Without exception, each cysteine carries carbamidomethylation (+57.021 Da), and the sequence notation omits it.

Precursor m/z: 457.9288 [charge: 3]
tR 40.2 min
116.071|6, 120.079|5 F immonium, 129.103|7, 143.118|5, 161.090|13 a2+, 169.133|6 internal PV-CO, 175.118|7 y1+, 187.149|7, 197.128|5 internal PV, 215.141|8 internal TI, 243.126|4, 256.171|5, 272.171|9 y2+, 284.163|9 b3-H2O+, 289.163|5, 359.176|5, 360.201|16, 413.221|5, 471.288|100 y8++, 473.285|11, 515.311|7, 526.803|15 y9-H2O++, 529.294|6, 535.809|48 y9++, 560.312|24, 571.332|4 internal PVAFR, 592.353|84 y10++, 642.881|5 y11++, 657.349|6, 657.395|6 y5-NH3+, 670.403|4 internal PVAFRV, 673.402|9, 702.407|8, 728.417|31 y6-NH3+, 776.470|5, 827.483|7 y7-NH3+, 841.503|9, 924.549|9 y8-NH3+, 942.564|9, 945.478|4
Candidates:
1. STIEPVAFRVPR	0.99
Modified residues: none; Calculated monoisotopic mass: 1370.7670 Da; Precursor mass error: -1.8 ppm; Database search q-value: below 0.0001; Neutral mass: 1370.765 Da

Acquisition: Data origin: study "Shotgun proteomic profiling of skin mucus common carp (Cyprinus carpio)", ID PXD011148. The material is from Cyprinus carpio. Experimental condition: material: skin mucus; treatment: Ichthyophthirius multifiliis exposure by cohabitation; time: 9 days post-exposure; group: exposed 9 days. The digestion used trypsin. Instrument: TripleTOF 5600.